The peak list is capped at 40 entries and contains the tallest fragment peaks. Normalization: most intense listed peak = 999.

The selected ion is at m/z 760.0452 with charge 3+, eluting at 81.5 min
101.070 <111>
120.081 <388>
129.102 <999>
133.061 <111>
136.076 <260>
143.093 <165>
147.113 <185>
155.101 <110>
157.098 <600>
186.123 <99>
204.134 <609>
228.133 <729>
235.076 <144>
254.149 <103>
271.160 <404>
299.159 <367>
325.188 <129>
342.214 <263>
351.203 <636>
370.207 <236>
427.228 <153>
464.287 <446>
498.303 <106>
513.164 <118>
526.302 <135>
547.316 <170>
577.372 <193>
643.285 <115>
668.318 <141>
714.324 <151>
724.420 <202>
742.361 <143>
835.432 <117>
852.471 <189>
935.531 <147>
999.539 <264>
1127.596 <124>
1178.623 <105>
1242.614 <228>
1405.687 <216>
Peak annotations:
147.113: y1
204.134: y2
351.203: y3
464.287: y4
577.372: y5
724.420: y6
852.471: y7
999.539: y8
1127.596: y9
1242.614: y10
1405.687: y11
157.098: b2
228.133: b3
370.207: b5
427.228: b6
526.302: b7
186.123: y2-H2O
835.432: y7-NH3
935.531: y8-CH4SO
1178.623: y10-CH4SO
129.102: a2
342.214: a5
498.303: a7
235.076: SM(+15.99) internal
513.164: SM(+15.99)YD internal
101.070: immonium Q
120.081: immonium F
136.076: immonium Y
Best match: GVAAAGVISM(+15.99)YDQFQM(+15.99)ILFGK
Confidence: 99%
Close rivals: none
Modified residues: oxidation on M10 and oxidation on M16; Theoretical neutral mass: 2277.1174 Da; Precursor mass error: -1.6 ppm; Precursor neutral mass: 2277.114 Da; Order not fixed by the main ion series: G1-V2, I8-M10

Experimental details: The proteins were cleaved with trypsin.